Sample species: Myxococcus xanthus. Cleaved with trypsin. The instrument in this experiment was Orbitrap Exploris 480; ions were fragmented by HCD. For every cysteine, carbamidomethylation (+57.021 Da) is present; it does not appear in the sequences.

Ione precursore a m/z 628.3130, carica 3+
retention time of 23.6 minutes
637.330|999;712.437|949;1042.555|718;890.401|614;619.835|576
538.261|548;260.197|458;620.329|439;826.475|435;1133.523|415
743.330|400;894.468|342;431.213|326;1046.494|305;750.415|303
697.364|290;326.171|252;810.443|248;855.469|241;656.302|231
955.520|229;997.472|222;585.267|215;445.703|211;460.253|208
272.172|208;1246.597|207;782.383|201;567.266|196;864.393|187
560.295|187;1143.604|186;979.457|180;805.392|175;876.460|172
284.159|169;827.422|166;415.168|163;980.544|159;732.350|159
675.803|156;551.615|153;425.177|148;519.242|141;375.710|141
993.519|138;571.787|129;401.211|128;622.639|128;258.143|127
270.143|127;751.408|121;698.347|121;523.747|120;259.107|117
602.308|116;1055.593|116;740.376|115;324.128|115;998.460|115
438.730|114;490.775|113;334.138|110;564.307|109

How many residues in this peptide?
The peptide has 17 residues.

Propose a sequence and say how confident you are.
HGETIVLSGVFSHDEQK - 0.99

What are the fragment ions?
y_4	519.24
y_5	656.30
y_6	743.33
y_7	890.40
y_7++	445.70
y_9	1046.49
y_9++	523.75
y_10	1133.52
y_10++	567.27
y_11	1246.60
b_3	324.13
b_4	425.18
b_5	538.26
b_6	637.33
b_7	750.42
b_7++	375.71
b_9	894.47
b_14++	740.38
y_2-NH3	258.14
b_9-H2O	876.46
b_9-H2O++	438.73
prec-NH3+++	622.64
Further peaks fit a co-eluting peptide: EFGLLHNADLK, charge 2, m/z 628.83; its peaks: y_2 260.20, b_3 334.14, b_6 697.36, y_7 810.44, b_9 997.47